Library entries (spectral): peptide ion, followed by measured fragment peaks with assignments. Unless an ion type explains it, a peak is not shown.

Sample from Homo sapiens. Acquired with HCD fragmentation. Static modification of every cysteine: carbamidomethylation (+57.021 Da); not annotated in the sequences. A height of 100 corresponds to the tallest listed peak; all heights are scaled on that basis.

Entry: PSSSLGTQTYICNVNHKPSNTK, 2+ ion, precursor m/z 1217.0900
(248.160,6%) y2,
(341.144,8%) b4-H2O,
(359.155,7%) b4,
(444.244,7%) a5,
(454.229,7%) b5-H2O,
(472.239,5%) b5,
(528.278,8%) y5-H2O,
(529.261,7%) b6,
(546.287,100%) y5,
(612.297,8%) b7-H2O,
(674.381,22%) y6,
(740.357,6%) b8-H2O,
(758.365,9%) b8,
(811.441,19%) y7,
(841.405,8%) b9-H2O,
(859.413,7%) b9,
(925.483,13%) y8,
(944.453,8%) b17 2+,
(981.476,8%) y17 2+,
(981.973,11%) y17 2+ iso1,
(1004.469,7%) b10-H2O,
(1022.476,7%) b10,
(1024.560,6%) y9,
(1081.538,7%) y19 2+,
(1085.006,6%) b20-NH3 2+,
(1116.539,6%) y20-NH3 2+,
(1117.543,6%) b11-H2O,
(1125.046,6%) y20 2+,
(1125.550,12%) y20 2+ iso1,
(1135.553,14%) b11,
(1138.594,8%) y10,
(1208.584,89%) parent-NH3 2+,
(1281.601,7%) y11-NH3,
(1298.627,19%) y11,
(1411.710,13%) y12,
(1508.699,8%) b14,
(1574.778,10%) y13,
(1675.821,12%) y14,
(1759.801,10%) b16,
(1870.879,10%) b17-NH3,
(1887.899,40%) b17,
(1961.960,9%) y17
Probability correct: 99%

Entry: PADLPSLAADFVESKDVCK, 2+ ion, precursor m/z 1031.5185
(120.081,18%) imm F,
(129.103,17%) y1-H2O,
(130.087,4%) y1-NH3,
(141.103,7%) a2,
(147.114,6%) y1,
(169.098,11%) b2,
(201.124,3%) internal-SL,
(280.167,4%) internal-LPS-H2O,
(284.125,100%) b3,
(298.177,4%) internal-LPS,
(307.144,16%) y2,
(369.214,42%) a4,
(397.210,33%) b4,
(406.214,6%) y3,
(494.262,5%) b5,
(521.240,8%) y4,
(555.281,5%) internal-PSLAAD,
(563.286,3%) b6-H2O,
(581.291,5%) b6,
(649.338,5%) y5,
(666.387,4%) a7,
(676.372,4%) b7-H2O,
(694.383,5%) b7,
(736.368,10%) y6,
(765.420,6%) b8,
(833.417,20%) y15 2+,
(865.411,9%) y7,
(889.952,7%) y16 2+,
(947.465,3%) y17 2+,
(951.486,5%) b10,
(964.478,7%) y8,
(1022.513,5%) parent-H2O 2+,
(1111.550,10%) y9,
(1226.586,10%) y10,
(1297.618,13%) y11,
(1368.648,16%) y12,
(1481.732,4%) y13,
(1568.775,6%) y14,
(1665.826,38%) y15
Probability correct: 99%